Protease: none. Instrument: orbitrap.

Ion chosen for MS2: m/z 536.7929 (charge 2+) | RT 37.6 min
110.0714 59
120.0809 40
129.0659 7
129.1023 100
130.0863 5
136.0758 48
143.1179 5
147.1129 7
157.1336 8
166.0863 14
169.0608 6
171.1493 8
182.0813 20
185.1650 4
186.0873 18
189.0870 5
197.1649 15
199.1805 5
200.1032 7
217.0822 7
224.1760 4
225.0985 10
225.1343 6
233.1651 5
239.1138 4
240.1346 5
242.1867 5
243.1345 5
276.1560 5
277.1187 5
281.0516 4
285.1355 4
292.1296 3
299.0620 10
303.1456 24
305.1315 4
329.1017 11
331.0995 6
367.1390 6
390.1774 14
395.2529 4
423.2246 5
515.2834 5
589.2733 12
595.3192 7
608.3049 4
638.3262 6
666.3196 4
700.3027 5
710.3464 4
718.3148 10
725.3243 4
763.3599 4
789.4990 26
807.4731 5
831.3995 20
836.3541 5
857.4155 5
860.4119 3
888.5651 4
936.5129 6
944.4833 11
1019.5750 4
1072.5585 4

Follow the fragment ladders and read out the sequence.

The precursor ion at m/z 536.7929 carries charge 2+, so its neutral mass is 1071.571 Da.

y ions, from the C-terminus, starting at water plus a proton (19.018):
y1 166.0863: +147.0685 = F
y2 303.1456: +137.0593 = H
y3 390.1774: +87.0318 = S
y5 589.2733: +199.0959 = maybe A + Q; order not shown
y6 718.3148: +129.0415 = E
y7 831.3995: +113.0847 = L/I
y8 944.4833: +113.0838 = L/I
Taking the last y ion from MH+ leaves 128.10 = K

The steps fix KLLE[199.0959]SHF, where a mass stands for residues that they leave open. Each L may be isoleucine.

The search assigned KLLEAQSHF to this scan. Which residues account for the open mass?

199.0959 = AQ (calculated 199.096)
Whole peptide: calculated 1071.571 Da, measured 1071.571.

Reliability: 99%
Interpreted peaks: 166.0863 -> y1 | 303.1456 -> y2 | 390.1774 -> y3 | 589.2733 -> y5 | 718.3148 -> y6 | 831.3995 -> y7 | 944.4833 -> y8 | 242.1867 -> b2 | 285.1355 -> y2-H2O | 700.3027 -> y6-H2O | 224.1760 -> b2-H2O | 110.0714 -> imm H | 120.0809 -> imm F